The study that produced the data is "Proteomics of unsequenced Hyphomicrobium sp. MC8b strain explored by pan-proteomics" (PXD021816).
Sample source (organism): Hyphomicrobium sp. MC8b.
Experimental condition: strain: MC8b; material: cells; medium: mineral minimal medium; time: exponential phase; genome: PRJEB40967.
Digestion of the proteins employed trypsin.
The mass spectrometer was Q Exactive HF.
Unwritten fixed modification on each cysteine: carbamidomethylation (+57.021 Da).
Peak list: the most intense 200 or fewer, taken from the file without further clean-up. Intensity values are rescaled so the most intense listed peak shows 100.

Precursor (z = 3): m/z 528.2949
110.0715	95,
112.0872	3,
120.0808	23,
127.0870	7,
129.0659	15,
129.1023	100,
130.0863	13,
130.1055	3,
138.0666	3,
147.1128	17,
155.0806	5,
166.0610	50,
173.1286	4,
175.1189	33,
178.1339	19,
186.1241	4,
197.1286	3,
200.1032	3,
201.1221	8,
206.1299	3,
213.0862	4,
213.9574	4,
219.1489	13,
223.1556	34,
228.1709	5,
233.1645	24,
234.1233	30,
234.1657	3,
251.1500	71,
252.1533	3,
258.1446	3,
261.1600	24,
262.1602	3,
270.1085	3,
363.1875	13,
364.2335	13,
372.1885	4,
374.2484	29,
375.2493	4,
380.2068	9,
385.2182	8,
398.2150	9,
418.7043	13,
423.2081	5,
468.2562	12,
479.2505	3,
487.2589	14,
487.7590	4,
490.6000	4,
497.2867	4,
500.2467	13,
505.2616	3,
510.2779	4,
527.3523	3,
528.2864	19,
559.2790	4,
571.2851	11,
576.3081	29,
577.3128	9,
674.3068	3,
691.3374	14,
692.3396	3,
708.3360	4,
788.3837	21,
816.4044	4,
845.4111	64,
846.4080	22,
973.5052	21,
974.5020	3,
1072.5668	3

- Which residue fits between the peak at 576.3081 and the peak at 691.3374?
  The difference is 115.0293, which corresponds to aspartate (D), residue mass 115.0269.

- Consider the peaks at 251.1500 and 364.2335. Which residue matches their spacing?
  The separation is 113.0835, consistent with leucine or isoleucine (L/I) at residue mass 113.0841.

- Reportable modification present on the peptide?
  Negative.

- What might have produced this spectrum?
    IHLFVKGPDSDAKR (confidence 0.99)

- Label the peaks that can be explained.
  110.0715 [Imm-H] | 251.1500 [b2] | 845.4111 [y8] | 223.1556 [a2] | 175.1189 [y1] | 576.3081 [y5] | 374.2484 [y3] | 233.1645 [internal LF-28] | 261.1600 [internal LF] | 120.0808 [Imm-F] | 846.4080 [y8+i] | 973.5052 [y9] | 788.3837 [y7] | 487.2589 [y9(2+)] | 691.3374 [y6] | 364.2335 [b3] | 398.2150 [internal HLF] | 577.3128 [y5+i] | 127.0870 [internal GP-28] | 423.2081 [y8(2+)] | 228.1709 [internal VK] | 155.0806 [internal GP] | 490.6000 [y13(3+)] | 497.2867 [internal HLFV] | 375.2493 [y3+i] | 487.7590 [y9(2+)+i] | 186.1241 [internal KG] | 213.0862 [internal PD] | 559.2790 [y5-17] | 252.1533 [b2+i] | 234.1657 [internal LF-28+i] | 674.3068 [y6-17] | 270.1085 [internal GPD] | 974.5020 [y9+i] | 1072.5668 [y10] | 692.3396 [y6+i] | 112.0872 [Imm-R-17]